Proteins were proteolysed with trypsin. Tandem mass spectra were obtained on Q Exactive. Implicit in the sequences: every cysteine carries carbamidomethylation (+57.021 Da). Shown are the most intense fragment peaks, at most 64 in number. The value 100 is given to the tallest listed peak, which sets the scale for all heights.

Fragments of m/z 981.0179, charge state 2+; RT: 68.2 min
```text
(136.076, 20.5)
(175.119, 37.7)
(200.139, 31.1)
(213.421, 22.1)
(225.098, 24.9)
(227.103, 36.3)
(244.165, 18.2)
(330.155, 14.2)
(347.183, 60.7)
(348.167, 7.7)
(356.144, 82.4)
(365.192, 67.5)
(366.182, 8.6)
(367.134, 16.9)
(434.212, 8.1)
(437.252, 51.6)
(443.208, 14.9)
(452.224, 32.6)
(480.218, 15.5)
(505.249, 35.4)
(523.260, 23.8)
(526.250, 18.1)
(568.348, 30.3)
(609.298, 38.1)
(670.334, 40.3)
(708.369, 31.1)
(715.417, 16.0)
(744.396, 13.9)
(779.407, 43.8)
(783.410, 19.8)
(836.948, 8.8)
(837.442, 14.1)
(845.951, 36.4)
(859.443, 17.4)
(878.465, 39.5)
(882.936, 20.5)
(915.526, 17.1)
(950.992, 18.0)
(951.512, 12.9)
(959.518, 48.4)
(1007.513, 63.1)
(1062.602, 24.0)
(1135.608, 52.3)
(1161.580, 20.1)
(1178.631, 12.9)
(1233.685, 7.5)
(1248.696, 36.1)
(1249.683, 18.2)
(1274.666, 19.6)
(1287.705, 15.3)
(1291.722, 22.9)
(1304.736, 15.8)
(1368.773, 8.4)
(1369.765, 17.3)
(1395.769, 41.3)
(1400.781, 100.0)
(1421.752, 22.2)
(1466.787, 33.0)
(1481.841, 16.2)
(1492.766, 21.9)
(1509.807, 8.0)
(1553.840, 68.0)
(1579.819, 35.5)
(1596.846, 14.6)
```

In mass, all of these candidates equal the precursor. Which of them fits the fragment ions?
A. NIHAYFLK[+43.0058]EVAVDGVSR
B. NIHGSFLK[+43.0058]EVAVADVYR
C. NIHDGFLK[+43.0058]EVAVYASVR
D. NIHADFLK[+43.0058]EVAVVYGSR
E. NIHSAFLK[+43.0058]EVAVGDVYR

Candidate E: NIHSAFLK[+43.0058]EVAVGDVYR.

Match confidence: 90%
Assignments: y1 (175.119), y3 (437.252), y5 (609.298), y6 (708.369), y7 (779.407), y8 (878.465), y9 (1007.513), y10 (1178.631), y11 (1291.722), y13 (1509.807), y14 (1596.846), b3 (365.192), b4 (452.224), b5 (523.260), b6 (670.334), b7 (783.410), y10-NH3 (1161.580), y11-NH3 (1274.666), y12-NH3 (1421.752), y13-NH3 (1492.766), y14-NH3 (1579.819), b3-H2O (347.183), b3-NH3 (348.167), b4-H2O (434.212), b5-H2O (505.249), a2 (200.139), internal HS (225.098), immonium Y (136.076)